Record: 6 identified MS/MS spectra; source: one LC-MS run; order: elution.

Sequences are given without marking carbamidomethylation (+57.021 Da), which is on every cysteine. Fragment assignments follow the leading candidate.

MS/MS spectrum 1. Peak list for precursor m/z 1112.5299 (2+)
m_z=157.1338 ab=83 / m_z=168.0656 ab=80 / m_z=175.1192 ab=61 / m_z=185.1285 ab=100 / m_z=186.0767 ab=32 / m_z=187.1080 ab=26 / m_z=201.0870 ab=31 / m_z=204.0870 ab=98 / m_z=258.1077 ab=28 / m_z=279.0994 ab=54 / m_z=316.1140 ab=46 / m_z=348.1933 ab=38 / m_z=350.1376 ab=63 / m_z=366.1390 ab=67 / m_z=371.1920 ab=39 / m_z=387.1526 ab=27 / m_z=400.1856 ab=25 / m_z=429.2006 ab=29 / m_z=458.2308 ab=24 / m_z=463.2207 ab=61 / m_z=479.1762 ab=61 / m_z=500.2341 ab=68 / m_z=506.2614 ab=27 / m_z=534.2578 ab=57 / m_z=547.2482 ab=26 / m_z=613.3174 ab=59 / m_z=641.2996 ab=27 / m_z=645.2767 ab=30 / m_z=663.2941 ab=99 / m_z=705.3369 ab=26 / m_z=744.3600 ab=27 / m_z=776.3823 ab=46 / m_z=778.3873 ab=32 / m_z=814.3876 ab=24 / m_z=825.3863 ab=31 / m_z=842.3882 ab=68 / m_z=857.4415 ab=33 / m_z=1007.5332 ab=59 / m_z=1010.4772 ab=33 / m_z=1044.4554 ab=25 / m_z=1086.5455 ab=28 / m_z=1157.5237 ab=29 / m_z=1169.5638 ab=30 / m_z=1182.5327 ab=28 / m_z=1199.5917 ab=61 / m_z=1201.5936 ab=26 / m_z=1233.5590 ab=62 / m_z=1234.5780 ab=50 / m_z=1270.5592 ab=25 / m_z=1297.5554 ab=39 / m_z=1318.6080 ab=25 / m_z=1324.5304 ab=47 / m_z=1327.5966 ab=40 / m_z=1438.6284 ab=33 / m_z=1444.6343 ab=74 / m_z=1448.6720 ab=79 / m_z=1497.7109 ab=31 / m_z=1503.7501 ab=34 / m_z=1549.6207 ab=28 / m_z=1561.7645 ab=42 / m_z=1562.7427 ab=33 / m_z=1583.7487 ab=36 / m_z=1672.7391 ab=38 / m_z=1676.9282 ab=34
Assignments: 857.44 (y8); 1086.55 (y10 +QT); 1448.67 (y13 +SQM[+15.9949]); 1561.76 (y14 +L); 185.13 (b2 +AL); 348.19 (b3 +Y); 463.22 (b4 +D); 534.26 (b5 +A); 663.29 (b6 +E); 776.38 (b7 +L); 157.13 (a2); 506.26 (a5); 316.11 (int. DAE); 350.14 (int. YDA); 429.20 (int. DAEL); 479.18 (int. YDAE)
Candidates, best first: {"ALYDAELSQM[+15.9949]QTHISDTSVV": "fairly high"}
Mass error: +3.9 ppm; Cleavages seen: 8 of 19

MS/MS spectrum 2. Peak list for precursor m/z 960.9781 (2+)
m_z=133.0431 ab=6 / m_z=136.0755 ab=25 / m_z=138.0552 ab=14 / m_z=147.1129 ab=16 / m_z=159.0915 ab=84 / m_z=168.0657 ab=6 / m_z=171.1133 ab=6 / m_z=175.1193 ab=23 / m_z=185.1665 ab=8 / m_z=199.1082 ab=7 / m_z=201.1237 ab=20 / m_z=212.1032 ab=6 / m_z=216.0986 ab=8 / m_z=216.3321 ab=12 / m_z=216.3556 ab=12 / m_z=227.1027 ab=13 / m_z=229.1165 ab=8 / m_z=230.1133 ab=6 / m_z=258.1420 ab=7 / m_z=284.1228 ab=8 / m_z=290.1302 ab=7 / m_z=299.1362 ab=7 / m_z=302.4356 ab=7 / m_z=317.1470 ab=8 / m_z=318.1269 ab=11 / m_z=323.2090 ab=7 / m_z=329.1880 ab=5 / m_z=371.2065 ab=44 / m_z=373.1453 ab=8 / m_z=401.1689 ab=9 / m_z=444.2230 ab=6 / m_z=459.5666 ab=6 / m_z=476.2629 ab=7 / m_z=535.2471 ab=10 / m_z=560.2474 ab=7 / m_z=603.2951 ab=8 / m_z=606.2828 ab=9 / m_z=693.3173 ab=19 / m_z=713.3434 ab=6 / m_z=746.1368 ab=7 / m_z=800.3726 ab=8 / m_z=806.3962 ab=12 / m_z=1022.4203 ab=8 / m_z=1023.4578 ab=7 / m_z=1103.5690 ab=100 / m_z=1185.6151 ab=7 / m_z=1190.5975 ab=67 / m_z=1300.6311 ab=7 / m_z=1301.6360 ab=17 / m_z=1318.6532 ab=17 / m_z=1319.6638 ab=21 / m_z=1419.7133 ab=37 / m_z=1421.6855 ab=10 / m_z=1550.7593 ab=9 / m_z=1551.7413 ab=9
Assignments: 175.12 (y1 +R); 535.25 (y5); 606.28 (y6 +A); 693.32 (y7 +S); 806.40 (y8 +L); 1103.57 (y11 +PSL); 1190.60 (y12 +S); 1318.65 (y13 +Q); 1419.71 (y14 +T); 1550.76 (y15 +M); 371.21 (b3 +AIW); 603.30 (b5 +MT); 1300.63 (y13-H2O); 1301.64 (y13-NH3); 713.34 (b6-H2O); 800.37 (b7-H2O); 201.12 (int. SL); 212.10 (int. TQ-H2O); 216.10 (int. QS); 230.11 (int. TQ); 290.13 (int. WM-CO); 299.14 (int. TQS-H2O); 317.15 (int. TQS); 318.13 (int. WM); 159.09 (immonium W); 1319.66 (y13 13C)
Candidates, best first: {"AIWMTQSPSLLSASTGDR": "high"}
Mass error: +0.3 ppm; Cleavages seen: 10 of 17; Source protein: Immunoglobulin kappa variable 1D-8 (IGKV1D-8, A0A087WSZ0); Protein positions: 23-40

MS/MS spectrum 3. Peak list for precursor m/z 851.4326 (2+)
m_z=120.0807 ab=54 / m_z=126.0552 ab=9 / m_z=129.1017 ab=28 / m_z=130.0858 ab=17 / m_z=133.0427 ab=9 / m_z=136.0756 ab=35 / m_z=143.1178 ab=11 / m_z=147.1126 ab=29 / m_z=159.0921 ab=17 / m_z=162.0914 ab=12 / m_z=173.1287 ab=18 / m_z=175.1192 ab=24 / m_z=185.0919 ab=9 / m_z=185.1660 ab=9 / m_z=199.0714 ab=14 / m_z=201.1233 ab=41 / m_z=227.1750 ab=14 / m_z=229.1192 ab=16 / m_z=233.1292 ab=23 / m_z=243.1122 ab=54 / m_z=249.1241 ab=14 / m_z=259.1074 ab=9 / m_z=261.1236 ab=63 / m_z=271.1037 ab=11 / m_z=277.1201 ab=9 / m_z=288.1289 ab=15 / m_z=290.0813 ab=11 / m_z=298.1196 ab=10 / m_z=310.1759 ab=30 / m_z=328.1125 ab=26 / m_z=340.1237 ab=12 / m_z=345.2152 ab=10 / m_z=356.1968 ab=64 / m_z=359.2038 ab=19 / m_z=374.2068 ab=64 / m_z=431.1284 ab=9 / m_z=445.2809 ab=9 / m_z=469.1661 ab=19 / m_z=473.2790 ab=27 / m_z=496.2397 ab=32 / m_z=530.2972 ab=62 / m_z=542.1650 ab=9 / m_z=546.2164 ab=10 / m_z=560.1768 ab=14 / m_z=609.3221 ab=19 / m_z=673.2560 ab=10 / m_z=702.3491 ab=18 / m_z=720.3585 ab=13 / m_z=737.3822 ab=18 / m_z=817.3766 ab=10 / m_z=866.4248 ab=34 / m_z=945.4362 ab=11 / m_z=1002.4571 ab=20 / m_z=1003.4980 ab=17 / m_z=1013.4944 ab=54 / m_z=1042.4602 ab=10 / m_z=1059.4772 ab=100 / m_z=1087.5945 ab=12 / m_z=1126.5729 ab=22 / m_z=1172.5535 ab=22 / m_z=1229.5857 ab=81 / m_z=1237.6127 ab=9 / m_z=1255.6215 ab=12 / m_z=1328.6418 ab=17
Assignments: 175.12 (y1 +R); 702.35 (y6); 817.38 (y7 +D); 945.44 (y8 +Q); 1002.46 (y9 +G); 1059.48 (y10 +G); 1172.55 (y11 +I); 1229.59 (y12 +G); 1328.64 (y13 +V); 261.12 (b2 +[+26.0157]-FS); 374.21 (b3 +L); 473.28 (b4 +V); 530.30 (b5 +G); 1042.46 (y10-NH3); 243.11 (b2-H2O); 356.20 (b3-H2O); 233.13 (a2); 445.28 (a4); 173.13 (int. SL-CO); 201.12 (int. SL); 229.12 (int. DL); 120.08 (immonium F)
Candidates, best first: {"[+26.0157]-FSLVGIGGQDLNEGNR": "fairly high"}
Mass error: +1.4 ppm; Cleavages seen: 10 of 15; Source protein: Plastin-2 (LCP1, P13796); Protein positions: 473-488

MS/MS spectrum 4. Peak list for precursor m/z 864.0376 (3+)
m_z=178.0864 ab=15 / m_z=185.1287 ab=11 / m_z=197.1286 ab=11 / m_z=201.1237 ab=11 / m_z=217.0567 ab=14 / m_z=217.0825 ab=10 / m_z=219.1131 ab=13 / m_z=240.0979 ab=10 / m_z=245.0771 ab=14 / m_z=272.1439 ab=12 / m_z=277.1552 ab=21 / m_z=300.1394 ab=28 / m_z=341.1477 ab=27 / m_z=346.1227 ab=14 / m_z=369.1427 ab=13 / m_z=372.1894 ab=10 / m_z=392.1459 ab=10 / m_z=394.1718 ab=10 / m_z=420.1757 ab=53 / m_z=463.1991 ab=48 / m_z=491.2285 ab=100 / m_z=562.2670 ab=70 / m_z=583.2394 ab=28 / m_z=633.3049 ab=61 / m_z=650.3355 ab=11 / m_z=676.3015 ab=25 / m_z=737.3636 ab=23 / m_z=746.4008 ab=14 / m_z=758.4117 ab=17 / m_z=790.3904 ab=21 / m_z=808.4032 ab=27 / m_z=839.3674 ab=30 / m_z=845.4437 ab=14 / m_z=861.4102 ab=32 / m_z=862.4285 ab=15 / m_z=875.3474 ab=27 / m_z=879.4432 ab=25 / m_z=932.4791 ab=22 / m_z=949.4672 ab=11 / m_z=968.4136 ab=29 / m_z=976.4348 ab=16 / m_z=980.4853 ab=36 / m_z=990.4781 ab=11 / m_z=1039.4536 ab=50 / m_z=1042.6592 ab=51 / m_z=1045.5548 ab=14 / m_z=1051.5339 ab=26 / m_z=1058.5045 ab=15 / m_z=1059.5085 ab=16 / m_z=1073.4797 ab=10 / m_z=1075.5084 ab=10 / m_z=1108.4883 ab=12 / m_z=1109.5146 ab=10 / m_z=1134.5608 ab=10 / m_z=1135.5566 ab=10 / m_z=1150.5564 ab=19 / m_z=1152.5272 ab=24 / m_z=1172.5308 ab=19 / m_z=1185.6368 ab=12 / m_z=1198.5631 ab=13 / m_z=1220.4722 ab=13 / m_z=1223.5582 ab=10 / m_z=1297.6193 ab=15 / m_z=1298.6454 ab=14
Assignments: 394.17 (y3 +CSK); 491.23 (y4 +P); 562.27 (y5 +A); 676.30 (y6 +N); 839.37 (y7 +Y); 968.41 (y8 +E); 1039.45 (y9 +A); 1152.53 (y10 +I); 1223.56 (y11 +A); 420.18 (b3 +[+42.0106]-VYD); 583.24 (b4 +Y); 875.35 (b6 +YE); 1220.47 (b9 +TDE); 277.16 (a2); 346.12 (int. ETD); 392.15 (int. DEF)
Candidates, best first: {"[+42.0106]-VYDYYETDEFAIAEYNAPCSK": "fairly high"}
Mass error: +0.6 ppm; Cleavages seen: 13 of 20; Source protein: Alpha-2-macroglobulin (A2M, P01023); Protein positions: 1449-1469

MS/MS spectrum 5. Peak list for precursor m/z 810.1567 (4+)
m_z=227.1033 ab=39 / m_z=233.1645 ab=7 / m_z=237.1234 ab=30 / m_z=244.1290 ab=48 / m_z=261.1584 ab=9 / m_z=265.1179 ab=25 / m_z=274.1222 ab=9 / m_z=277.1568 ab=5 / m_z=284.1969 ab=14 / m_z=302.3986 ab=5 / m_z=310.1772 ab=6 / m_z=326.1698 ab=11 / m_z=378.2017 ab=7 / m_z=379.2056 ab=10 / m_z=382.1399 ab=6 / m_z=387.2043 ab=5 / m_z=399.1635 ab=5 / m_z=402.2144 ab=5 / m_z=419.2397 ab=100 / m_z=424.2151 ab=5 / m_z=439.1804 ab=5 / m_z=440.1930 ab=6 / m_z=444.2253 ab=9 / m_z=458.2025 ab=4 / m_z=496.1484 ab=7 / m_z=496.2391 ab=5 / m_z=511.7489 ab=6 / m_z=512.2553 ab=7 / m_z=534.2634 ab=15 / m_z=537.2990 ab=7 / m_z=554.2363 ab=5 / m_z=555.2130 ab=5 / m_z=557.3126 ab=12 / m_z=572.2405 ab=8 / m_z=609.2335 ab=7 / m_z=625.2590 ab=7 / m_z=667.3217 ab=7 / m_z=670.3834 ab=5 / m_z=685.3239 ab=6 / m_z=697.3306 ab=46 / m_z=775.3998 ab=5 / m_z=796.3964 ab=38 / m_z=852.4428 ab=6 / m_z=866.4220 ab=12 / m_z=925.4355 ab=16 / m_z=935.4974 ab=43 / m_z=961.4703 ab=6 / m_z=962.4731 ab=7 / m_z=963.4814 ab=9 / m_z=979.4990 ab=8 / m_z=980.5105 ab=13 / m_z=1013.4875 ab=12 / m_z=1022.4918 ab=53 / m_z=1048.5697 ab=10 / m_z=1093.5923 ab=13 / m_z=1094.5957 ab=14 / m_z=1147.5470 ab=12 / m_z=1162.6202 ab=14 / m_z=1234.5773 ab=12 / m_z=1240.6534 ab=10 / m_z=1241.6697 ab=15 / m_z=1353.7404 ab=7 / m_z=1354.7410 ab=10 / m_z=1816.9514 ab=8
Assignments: 419.24 (y3 +PFR); 534.26 (y4 +D); 697.33 (y5 +Y); 796.40 (y6 +V); 925.44 (y7 +E); 1022.49 (y8 +P); 511.75 (y8 2+); 1234.58 (y10 +PD); 284.20 (b3 +GII); 444.23 (b4 +C); 557.31 (b5 +L); 775.40 (b14 2+); 1816.95 (b17 +PAV); 402.21 (y3-NH3); 326.17 (int. PEV); 387.20 (int. IIC); 399.16 (int. WPD); 439.18 (int. PDPE); 512.26 (y8 2+ 13C)
Candidates, best first: {"GIICLISVFGTHHNPAVWPDPEVYDPFR selected as M+1": "fairly high"}
Cleavages seen: 12 of 27

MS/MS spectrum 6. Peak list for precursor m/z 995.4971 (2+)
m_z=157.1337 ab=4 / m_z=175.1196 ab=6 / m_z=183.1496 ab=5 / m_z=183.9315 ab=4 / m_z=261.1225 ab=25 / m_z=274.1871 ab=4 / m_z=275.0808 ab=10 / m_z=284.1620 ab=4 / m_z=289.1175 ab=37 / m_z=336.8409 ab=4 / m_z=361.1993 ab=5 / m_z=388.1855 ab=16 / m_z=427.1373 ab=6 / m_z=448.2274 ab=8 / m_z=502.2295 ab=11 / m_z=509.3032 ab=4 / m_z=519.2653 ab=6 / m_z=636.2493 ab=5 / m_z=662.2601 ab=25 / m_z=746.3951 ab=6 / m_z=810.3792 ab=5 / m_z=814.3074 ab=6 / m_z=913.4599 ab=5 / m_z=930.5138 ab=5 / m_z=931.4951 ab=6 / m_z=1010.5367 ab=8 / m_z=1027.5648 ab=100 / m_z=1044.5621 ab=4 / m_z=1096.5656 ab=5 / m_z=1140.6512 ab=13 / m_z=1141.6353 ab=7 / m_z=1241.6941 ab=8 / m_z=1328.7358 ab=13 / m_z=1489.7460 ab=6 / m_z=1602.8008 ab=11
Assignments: 175.12 (y1 +R); 361.20 (y2 +W); 448.23 (y3 +S); 519.27 (y4 +A); 746.40 (y6 +NL); 930.51 (y8 +AL); 1027.56 (y9 +P); 1140.65 (y10 +L); 1241.69 (y11 +T); 1328.74 (y12 +S); 1602.80 (y14 +NC); 289.12 (b2 +[+26.0157]-DF); 388.19 (b3 +V); 502.23 (b4 +N); 662.26 (b5 +C); 1010.54 (y9-NH3); 261.12 (a2); 275.08 (int. NC); 509.30 (int. PALNL)
Candidates, best first: {"[+26.0157]-DFVNCSTLPALNLASWR": "fairly high"}
Mass error: +0.9 ppm; Cleavages seen: 13 of 16; Source protein: Myeloperoxidase (MPO, P05164); Protein positions: 726-742

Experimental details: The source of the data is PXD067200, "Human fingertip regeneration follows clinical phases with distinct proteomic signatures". The sample analysed here came from Homo sapiens. Human fingertip amputations were treated with a silicone finger cap with a reservoir from which wound fluid was collected at regular intervals during regeneration. Wound fluid proteomes were profiled by gel-based LC-MS/MS to characterize four clinically defined regeneration phases (coagulation, hypergranulation, proliferation, epithelialization). Each wound fluid sample was separated on a gel and cut into several regions that were measured separately. Wound fluid proteins separated by gel; gel regions excised, reduced, alkylated, in-gel trypsin digested; retention time peptide standards spiked; nano-LC with trap column, 90 min gradient; Q Exactive HF data-dependent acquisition, label-free. Proteins were proteolysed with trypsin. Spectrometer: Q Exactive HF.